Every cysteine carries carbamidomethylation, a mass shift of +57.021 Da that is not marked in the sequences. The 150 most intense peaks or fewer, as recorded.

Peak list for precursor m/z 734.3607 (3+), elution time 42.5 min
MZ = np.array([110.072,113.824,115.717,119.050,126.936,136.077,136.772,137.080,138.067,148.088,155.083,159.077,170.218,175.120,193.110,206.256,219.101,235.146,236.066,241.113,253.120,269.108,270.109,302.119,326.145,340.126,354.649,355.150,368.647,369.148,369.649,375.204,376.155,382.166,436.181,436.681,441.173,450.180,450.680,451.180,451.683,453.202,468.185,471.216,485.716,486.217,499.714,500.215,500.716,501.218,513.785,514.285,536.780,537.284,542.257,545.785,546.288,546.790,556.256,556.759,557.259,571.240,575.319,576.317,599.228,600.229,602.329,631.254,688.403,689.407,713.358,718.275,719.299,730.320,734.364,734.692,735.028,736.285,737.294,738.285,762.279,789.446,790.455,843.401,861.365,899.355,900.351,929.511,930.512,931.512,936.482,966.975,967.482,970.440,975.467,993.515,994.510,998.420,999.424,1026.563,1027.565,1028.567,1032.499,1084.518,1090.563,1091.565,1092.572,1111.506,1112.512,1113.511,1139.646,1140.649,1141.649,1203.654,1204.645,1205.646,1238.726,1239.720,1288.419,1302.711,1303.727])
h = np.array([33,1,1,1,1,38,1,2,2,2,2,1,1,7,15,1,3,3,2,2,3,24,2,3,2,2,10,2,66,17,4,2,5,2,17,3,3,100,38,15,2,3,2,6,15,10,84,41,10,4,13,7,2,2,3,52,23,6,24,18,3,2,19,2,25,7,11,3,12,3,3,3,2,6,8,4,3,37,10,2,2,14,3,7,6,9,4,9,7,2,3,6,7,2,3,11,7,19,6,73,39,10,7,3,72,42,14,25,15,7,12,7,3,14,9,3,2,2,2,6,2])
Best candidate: HMGASDHYVLPGM[+15.9949]TLSLAER
Posterior probability: 99%
Elemental formula: C94H149N27O30S2 | Calculated mass: 2200.0405 Da | Precursor mass error: +9.0 ppm | Bonds covered: 14 of 19 | Source protein: N-acetylaspartate synthetase (NAT8L, Q8N9F0) | Residues: 266-285 | Protein's organism: Homo sapiens | Neutral mass: 2200.060 Da | Order not shown by the fragments: G3-D6, S16-L17, A18-E19
Matched peaks:
110.07  Imm-H
136.08  Imm-Y
137.08  Imm-Y isotope
155.08  internal PG
159.08  internal AS
175.12  y1
241.11  a2
269.11  b2
270.11  b2 isotope
302.12  internal PGM[+15.9949]
340.13  internal SDH
368.65  b7^2+
369.15  b7^2+ isotope
369.65  b7^2+ 2nd isotope
375.20  y3
441.17  b8-H2O^2+
450.18  b8^2+
450.68  b8^2+ isotope
451.18  b8^2+ 2nd isotope
451.68  b8^2+ 3rd isotope
499.71  b9^2+
500.22  b9^2+ isotope
500.72  b9^2+ 2nd isotope
501.22  b9^2+ 3rd isotope
513.79  y10-CH4SO^2+
514.29  y10-CH4SO^2+ isotope
536.78  y10-H2O^2+
537.28  y10-H2O^2+ isotope
545.79  y10^2+
546.29  y10^2+ isotope
546.79  y10^2+ 2nd isotope
556.26  b10^2+
556.76  b10^2+ isotope
557.26  b10^2+ 2nd isotope
575.32  y5
576.32  y5 isotope
599.23  b6
600.23  b6 isotope
602.33  y11^2+
688.40  y6
689.41  y6 isotope
718.28  b7-H2O
736.29  b7
737.29  b7 isotope
789.45  y7
790.46  y7 isotope
899.36  b8
900.35  b8 isotope
929.51  y9-CH4SO
930.51  y9-CH4SO isotope
931.51  y9-CH4SO 2nd isotope
936.48  y8
966.98  y18^2+
967.48  y18^2+ isotope
993.52  y9
994.51  y9 isotope
998.42  b9
999.42  b9 isotope
1026.56  y10-CH4SO
1027.57  y10-CH4SO isotope
1028.57  y10-CH4SO 2nd isotope
1032.50  y19^2+
1090.56  y10
1091.57  y10 isotope
1092.57  y10 2nd isotope
1111.51  b10
1112.51  b10 isotope
1113.51  b10 2nd isotope
1139.65  y11-CH4SO
1140.65  y11-CH4SO isotope
1141.65  y11-CH4SO 2nd isotope
1203.65  y11
1302.71  y12

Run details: The sample is from Homo sapiens. Proteolysis: trypsin. These are HCD spectra.